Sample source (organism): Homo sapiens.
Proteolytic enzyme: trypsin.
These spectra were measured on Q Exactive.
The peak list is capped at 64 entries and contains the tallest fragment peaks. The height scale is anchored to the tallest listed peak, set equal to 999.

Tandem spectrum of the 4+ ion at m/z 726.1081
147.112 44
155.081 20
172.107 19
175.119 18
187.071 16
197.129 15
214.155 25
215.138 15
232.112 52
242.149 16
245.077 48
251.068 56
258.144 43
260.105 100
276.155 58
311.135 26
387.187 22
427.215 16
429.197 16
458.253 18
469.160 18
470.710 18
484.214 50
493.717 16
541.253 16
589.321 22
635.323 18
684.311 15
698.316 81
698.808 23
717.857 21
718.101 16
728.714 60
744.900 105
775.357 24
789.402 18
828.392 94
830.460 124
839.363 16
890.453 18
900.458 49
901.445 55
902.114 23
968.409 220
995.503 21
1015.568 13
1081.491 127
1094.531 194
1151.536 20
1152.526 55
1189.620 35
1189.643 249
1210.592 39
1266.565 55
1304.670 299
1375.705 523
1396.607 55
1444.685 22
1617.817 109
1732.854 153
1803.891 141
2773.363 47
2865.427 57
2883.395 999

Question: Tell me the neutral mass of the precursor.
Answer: By the relation M = (m/z − 1.00728) × 4, M is 2900.403 Da.

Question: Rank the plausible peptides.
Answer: {"QAQQERDELADEIAN[+0.9840]SSGKGALALEEK": 0.98}

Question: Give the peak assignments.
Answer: 147.112: y1, 276.155: y2, 589.321: y5, 830.460: y8, 1015.568: y10, 1189.643: y12, 1304.670: y13, 1375.705: y14, 744.900: y15++, 1617.817: y16, 1732.854: y17, 1803.891: y18, 901.445: y25+++, 2773.363: y26, 258.144: y2-H2O, 387.187: y3-H2O, 311.135: b3-NH3, 839.363: b7-NH3, 968.409: b8-NH3, 484.214: b8-H2O++, 1081.491: b9-NH3, 541.253: b9-NH3++, 1151.536: b10-H2O, 1152.526: b10-NH3, 1266.565: b11-H2O, 1396.607: b12-NH3, 698.316: b12-H2O++, 698.808: b12-NH3++, 172.107: a2, 187.071: internal AD, 242.149: internal GAL, 245.077: internal DE, 429.197: internal DELA

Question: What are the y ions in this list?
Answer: y1, y2, y5, y8, y10, y12, y13, y14, y15, y16, y17, y18, y25 and y26.

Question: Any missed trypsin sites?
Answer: 2 missed, following R6 and K19.